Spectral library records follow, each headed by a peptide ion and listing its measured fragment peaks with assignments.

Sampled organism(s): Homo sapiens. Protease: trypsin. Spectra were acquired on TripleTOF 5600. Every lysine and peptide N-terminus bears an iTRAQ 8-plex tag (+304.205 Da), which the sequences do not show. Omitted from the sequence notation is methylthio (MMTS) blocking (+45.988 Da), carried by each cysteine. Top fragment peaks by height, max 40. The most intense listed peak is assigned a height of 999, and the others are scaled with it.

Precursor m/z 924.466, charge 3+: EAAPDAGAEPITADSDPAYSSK
[
138.056	241
141.104	159
143.108	120
145.102	121
147.111	139
168.067	200
169.098	218 internal-AP
173.094	155
183.150	239 internal-PI-CO
186.076	159
201.182	217
204.085	380
211.143	199 internal-PI
215.140	100 internal-IT
219.192	239
284.121	159 internal-APD
294.181	325 internal-PIT-H2O
312.191	222 internal-PIT
341.149	117
366.141	179
434.249	300 b1
451.320	300 y1
478.768	145 y6++
498.249	120
505.292	319 b2
538.346	340 y2
548.336	109 a3
576.330	648 b3
625.377	499 y3
700.312	215
788.417	550 b5
789.450	179
859.446	418 b6
916.468	320 b7
956.521	999 y6
987.485	260 b8
987.543	122
1071.566	113 y7
1116.541	943 b9
1273.604	139 y9
]
Estimated probability: 0.99

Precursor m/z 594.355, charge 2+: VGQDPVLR
[
112.088	20 imm(R-NH3)
141.097	31
143.102	54
145.104	69
147.110	32
156.112	28
157.102	17
158.090	37 y1-NH3
159.104	20
162.098	17
169.135	50 internal-PV-CO
175.118	161 y1
197.129	57 internal-PV
201.183	91
203.184	35
205.191	30
219.190	39
221.195	25
271.178	44 y2-NH3
288.203	18 y2
304.224	24
305.212	47 intact tag
310.215	25
376.285	34 a1
404.280	161 b1
451.315	35
461.299	33 b2
467.300	57 y4-NH3
484.326	999 y4
589.356	40 b3
704.381	385 b4
734.402	19
784.430	112 y7
883.497	188 b6-NH3
900.510	35 b6
969.521	32
1041.600	19
1043.616	25
1045.605	33
1187.700	875 precursor
]
Estimated probability: 0.99